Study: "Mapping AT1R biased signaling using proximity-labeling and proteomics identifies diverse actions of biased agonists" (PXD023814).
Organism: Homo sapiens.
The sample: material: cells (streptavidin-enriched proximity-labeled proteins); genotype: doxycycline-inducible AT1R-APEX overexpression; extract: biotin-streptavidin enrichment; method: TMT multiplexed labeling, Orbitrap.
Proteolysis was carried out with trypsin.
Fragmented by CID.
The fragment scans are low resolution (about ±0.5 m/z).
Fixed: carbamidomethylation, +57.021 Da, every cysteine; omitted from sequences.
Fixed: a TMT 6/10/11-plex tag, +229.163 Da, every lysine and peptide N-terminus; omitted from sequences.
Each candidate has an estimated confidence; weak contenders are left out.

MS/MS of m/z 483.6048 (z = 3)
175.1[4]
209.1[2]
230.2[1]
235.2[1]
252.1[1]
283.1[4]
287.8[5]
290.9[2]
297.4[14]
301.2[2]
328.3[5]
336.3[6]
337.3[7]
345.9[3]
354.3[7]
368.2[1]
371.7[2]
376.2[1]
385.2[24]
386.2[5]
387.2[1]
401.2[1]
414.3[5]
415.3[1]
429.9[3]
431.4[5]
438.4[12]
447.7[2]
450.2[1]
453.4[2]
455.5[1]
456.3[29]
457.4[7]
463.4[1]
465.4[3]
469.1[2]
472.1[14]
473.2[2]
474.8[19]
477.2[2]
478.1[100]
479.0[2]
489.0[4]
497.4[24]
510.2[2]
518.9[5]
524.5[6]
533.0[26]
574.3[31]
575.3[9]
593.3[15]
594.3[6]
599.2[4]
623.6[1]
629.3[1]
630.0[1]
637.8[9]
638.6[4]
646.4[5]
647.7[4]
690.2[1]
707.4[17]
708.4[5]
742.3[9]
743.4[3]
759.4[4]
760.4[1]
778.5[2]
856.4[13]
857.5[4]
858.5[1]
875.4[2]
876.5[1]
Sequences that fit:
1. ALCPANHAPLR | near certain
Modifications: only the fixed ones | Calculated mass: 1447.7921 Da | Precursor mass error: +0.3 ppm | Protein's organism: Homo sapiens | Measured neutral mass: 1447.793 Da
Peaks accounted for: 574.3 -> b3, 456.3 -> y4, 533.0 -> b8++, 497.4 -> b7++, 385.2 -> y3, 707.4 -> y6, 593.3 -> y5, 297.4 -> y5++, 856.4 -> b6, 438.4 -> y8++, 742.3 -> b5, 575.3 -> b3 isotope, 637.8 -> b10++, 457.4 -> y4 isotope, 354.3 -> y6++, 594.3 -> y5 isotope, 414.3 -> b2, 708.4 -> y6 isotope, 857.5 -> b6 isotope, 175.1 -> y1, 743.4 -> b5 isotope, 875.4 -> y8, 301.2 -> b1, 371.7 -> b5++, 778.5 -> y7, 415.3 -> b2 isotope, 876.5 -> y8 isotope